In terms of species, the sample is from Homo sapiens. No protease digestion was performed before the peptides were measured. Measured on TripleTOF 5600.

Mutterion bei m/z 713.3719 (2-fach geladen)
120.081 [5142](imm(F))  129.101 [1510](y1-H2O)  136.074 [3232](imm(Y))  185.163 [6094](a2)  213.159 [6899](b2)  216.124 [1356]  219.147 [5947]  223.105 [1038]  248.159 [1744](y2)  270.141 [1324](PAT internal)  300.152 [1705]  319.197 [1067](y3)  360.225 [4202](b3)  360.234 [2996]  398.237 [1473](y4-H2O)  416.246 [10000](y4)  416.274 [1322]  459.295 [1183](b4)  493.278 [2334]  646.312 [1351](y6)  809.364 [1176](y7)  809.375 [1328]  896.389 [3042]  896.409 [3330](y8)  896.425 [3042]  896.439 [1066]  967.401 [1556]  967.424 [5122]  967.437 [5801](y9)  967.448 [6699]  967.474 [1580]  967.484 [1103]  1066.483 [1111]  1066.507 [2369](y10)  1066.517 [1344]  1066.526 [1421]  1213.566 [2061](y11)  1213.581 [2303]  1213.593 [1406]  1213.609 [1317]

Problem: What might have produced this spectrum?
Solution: LVFVASYDDPATK - 0.99